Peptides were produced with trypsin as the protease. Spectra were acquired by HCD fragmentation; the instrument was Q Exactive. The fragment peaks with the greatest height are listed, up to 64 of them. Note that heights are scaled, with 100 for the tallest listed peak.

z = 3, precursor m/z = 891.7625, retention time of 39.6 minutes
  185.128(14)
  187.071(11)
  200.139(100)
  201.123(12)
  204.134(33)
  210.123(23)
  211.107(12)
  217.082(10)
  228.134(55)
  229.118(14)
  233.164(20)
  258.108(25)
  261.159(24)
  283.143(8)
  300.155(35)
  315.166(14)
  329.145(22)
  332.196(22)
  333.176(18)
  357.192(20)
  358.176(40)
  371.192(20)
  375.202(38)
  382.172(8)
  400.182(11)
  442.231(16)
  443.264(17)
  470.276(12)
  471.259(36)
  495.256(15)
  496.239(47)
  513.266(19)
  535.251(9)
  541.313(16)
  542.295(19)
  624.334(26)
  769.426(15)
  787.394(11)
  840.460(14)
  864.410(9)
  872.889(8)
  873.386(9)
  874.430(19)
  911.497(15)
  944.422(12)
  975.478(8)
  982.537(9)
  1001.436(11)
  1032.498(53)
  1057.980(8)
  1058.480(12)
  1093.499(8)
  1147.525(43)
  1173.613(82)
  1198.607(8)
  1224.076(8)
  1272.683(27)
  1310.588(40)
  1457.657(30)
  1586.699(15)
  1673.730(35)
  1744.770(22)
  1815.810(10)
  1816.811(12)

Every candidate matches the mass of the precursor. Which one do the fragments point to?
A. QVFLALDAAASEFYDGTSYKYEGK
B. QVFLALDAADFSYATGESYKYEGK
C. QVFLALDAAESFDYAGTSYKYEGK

A: QVFLALDAAASEFYDGTSYKYEGK. b and y ions matched: 21 for A, 14 for B and 16 for C.

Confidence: high, 99%
Interpreted peaks: int(LA) 185.13 | int(DA) 187.07 | a_2 200.14 | int(LD-CO) 201.12 | y_2 204.13 | b_2-H2O 210.12 | b_2-NH3 211.11 | int(SE) 217.08 | b_2 228.13 | int(LD) 229.12 | int(FL-CO) 233.16 | int(DAA) 258.11 | int(FL) 261.16 | int(ALD) 300.16 | y_3-H2O 315.17 | int(DAAA) 329.15 | int(FLA) 332.20 | y_3 333.18 | b_3-H2O 357.19 | b_3-NH3 358.18 | int(ALDA) 371.19 | b_3 375.20 | b_4-H2O 470.28 | b_4-NH3 471.26 | y_4 496.24 | b_5-H2O 541.31 | b_5-NH3 542.30 | y_5 624.33 | b_7-H2O 769.43 | y_6 787.39 | b_8-H2O 840.46 | y_15²⁺ 872.89 | y_15²⁺+i 873.39 | y_7 874.43 | b_9-H2O 911.50 | y_8 975.48 | b_10-H2O 982.54 | y_18²⁺ 1001.44 | y_9 1032.50 | y_19²⁺ 1057.98 | y_19²⁺+i 1058.48 | y_20²⁺ 1093.50 | y_10 1147.53 | b_12-H2O 1198.61 | y_11 1310.59 | y_12 1457.66 | y_13 1586.70 | y_14 1673.73 | y_15 1744.77 | y_16 1815.81 | y_16+i 1816.81